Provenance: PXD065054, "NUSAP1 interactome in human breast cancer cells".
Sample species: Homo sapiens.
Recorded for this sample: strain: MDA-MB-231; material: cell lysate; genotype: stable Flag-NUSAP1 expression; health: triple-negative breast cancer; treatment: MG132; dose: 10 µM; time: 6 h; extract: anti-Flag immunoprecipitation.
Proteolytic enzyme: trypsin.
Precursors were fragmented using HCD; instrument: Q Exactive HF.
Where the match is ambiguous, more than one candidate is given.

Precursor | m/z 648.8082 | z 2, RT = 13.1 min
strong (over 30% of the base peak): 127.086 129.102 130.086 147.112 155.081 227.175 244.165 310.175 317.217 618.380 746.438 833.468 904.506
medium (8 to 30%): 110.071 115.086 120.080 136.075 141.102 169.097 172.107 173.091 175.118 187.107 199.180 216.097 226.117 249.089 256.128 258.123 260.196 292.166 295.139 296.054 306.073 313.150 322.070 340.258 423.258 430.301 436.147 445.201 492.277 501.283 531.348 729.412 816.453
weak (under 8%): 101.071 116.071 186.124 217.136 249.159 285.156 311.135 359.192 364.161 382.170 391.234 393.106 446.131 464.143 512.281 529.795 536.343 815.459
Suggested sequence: SC[Trioxidation]GPASQSTLGLK
ID confidence: very likely
Next best: nothing close
Molecular formula: C51H89N15O22S
Bonds covered: 11 of 12
Precursor neutral mass: 1295.602 Da
Labelled peaks: 101.071 -> immonium Q, 127.086 -> int. GP-CO, 129.102 -> y(1)-H2O, 130.086 -> y(1)-NH3, 141.102 -> int. PA-CO, 147.112 -> y(1), 155.081 -> int. GP, 169.097 -> int. PA, 216.097 -> int. SQ, 226.117 -> int. GPA, 256.128 -> int. PAS, 260.196 -> y(2), 296.054 -> b(3), 306.073 -> int. C[Trioxidation]GP, 313.150 -> int. GPAS, 317.217 -> y(3), 359.192 -> int. STLG, 393.106 -> b(4), 430.301 -> y(4), 436.147 -> a(5), 446.131 -> b(5)-H2O, 464.143 -> b(5), 492.277 -> y(10)-H2O 2+, 501.283 -> y(10) 2+, 529.795 -> y(11) 2+, 531.348 -> y(5), 618.380 -> y(6), 729.412 -> y(7)-NH3, 746.438 -> y(7), 815.459 -> y(8)-H2O, 833.468 -> y(8), 904.506 -> y(9)